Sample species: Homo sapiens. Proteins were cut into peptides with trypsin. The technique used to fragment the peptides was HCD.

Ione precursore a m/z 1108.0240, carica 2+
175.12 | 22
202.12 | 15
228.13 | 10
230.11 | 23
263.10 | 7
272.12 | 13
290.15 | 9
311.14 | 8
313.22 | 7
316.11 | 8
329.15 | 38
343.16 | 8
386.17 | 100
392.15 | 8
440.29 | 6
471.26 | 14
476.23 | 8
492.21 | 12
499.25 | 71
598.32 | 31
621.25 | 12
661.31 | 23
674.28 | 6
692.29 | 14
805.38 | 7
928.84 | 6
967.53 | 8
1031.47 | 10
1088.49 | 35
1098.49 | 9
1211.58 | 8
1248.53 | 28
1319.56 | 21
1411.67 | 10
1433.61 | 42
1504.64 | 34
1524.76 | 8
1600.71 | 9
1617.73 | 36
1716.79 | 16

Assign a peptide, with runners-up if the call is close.
[+43.0058]-DLGGIVLANAC[+57.0215]GPC[+57.0215]IGQWDR [near certain, 99%]

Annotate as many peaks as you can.
386.17 b(4), 499.25 b(5), 1433.61 y(12), 329.15 b(3), 1617.73 y(14), 1088.49 y(9), 1504.64 y(13), 598.32 b(6), 1248.53 y(10), 661.31 y(5), 175.12 y(1), 1319.56 y(11), 1716.79 y(15), 471.26 a(5), 272.12 b(2), 1031.47 y(8), 228.13 LGG internal, 290.15 y(2), 967.53 b(10), 311.14 b(3)-H2O, 476.23 y(3)